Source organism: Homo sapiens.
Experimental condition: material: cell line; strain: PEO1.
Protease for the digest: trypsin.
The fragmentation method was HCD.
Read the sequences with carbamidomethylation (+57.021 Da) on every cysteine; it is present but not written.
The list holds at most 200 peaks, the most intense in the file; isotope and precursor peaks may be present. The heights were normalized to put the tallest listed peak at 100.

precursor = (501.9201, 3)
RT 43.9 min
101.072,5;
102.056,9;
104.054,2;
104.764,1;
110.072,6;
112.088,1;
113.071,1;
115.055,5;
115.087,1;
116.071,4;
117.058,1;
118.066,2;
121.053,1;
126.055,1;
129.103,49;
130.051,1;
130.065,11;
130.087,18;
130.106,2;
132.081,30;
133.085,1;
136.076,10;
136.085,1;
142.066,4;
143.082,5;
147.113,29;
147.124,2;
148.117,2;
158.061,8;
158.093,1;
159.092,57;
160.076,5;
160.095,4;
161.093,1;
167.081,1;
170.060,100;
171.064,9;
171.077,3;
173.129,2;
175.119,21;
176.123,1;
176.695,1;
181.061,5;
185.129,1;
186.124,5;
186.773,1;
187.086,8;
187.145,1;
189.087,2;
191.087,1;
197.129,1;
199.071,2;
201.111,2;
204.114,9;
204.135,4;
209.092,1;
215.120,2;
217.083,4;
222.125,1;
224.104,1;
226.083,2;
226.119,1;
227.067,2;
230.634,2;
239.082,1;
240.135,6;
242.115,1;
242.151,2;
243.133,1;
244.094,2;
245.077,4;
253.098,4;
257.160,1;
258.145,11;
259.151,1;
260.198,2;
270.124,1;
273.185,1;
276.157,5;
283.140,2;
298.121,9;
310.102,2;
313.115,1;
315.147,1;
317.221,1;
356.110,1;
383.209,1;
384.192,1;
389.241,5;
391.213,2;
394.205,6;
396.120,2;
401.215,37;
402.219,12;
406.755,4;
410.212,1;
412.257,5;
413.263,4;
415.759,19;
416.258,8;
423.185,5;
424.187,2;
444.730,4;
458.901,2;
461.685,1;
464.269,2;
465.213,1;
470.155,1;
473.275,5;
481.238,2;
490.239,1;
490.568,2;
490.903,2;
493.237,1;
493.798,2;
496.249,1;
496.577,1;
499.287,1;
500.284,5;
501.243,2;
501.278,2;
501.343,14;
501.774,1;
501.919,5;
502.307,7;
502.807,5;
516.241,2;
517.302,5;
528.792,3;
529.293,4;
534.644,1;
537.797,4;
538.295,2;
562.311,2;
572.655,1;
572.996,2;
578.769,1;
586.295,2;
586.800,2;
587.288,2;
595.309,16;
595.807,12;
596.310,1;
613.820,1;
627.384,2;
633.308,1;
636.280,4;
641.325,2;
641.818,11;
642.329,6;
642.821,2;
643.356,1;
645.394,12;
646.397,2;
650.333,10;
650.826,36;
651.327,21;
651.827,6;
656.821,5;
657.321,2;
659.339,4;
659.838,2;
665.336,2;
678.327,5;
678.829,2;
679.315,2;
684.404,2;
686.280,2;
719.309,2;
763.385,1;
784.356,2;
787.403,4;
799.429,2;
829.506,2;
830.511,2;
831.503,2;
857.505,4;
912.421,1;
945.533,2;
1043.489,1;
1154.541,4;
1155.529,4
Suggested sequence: WQDEDGKKQLEK (confidence 99%)
Calculated mass: 1502.7365 Da
Organism: Homo sapiens
Fragment annotation:
y1	147.113
y2	276.157
y3	389.241
y4	517.302
y5	645.394
y7	830.511
y7^2	415.759
y8	945.533
y8^2	473.275
y9^2	537.797
y10^2	595.309
y11^2	659.339
b2	315.147
y1-H2O	129.103
y1-NH3	130.087
y2-H2O	258.145
y4-H2O	499.287
y5-H2O	627.384
y7-H2O^2	406.755
y8-H2O^2	464.269
y9-H2O^2	528.792
y10-NH3^2	586.800
y11-H2O^2	650.333
y11-NH3^2	650.826
b2-NH3	298.121
p-NH3^3	496.249
p^3	501.919
Imm-Q	101.072
Imm-E	102.056
Imm-W	159.092
y1 M+1	148.117
Imm-W M+1	160.095
y2-H2O M+1	259.151
y7^2 M+1	416.258
y9-H2O^2 M+1	529.293
y9^2 M+1	538.295
y10^2 M+1	595.807
y10^2 M+2	596.310
y5 M+1	646.397
y11-NH3^2 M+1	651.327
y11-NH3^2 M+2	651.827
y11^2 M+1	659.838